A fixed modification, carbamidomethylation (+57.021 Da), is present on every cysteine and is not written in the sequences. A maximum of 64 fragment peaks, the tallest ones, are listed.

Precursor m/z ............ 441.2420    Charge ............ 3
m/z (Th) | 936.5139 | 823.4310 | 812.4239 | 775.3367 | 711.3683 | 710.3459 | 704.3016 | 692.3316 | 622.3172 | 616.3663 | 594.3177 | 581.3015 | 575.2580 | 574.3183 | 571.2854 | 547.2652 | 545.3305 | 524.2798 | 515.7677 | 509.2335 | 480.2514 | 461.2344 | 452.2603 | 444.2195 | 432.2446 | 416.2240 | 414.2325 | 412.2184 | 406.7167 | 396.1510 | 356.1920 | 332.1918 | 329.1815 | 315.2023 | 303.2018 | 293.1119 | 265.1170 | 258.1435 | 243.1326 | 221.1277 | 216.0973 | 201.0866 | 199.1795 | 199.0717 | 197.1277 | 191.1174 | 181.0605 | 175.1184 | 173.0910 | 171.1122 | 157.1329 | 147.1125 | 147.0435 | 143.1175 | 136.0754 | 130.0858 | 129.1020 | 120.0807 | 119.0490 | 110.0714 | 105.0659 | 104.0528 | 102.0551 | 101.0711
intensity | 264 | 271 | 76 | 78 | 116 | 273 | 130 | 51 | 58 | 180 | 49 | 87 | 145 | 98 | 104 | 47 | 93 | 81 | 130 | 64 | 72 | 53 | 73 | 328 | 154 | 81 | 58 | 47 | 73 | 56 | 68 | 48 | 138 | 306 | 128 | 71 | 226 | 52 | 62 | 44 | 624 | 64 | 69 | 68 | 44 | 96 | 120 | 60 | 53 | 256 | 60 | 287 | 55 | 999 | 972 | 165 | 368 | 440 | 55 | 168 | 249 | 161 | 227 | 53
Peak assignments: 101.07 is imm. Q; 102.06 is imm. E; 110.07 is imm. H; 129.10 is y1-H2O; 130.09 is y1-NH3; 143.12 is a2; 147.11 is y1; 171.11 is b2; 258.14 is b3; 315.20 is y3; 329.18 is int. SQL; 396.15 is int. EEH; 412.22 is y7^2; 452.26 is y4; 509.23 is int. LEEH; 524.28 is y9-NH3^2; 581.30 is y5; 692.33 is y6-H2O; 710.35 is y6; 823.43 is y7; 936.51 is y8
Best hit: AVSQLLEEHPAK
Conf.: 0.99
Elemental formula: C58H96N16O19
Calculated monoisotopic mass: 1320.7038 Da
Precursor mass error: +0.3 ppm
Measured neutral mass: 1320.704 Da
Likely co-fragmented peptide: SRAEMEALEGVK (3+, m/z 440.56): 303.20 is y3; 432.24 is y4; 444.22 is b4; 545.33 is y5; 575.26 is b5; 616.37 is y6; 704.30 is b6; 775.34 is b7

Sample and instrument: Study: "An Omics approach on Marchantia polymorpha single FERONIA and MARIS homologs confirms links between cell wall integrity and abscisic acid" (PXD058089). Material from Marchantia polymorpha was analysed. Proteins were digested with trypsin. Instrument: Q Exactive Plus; fragmentation: HCD.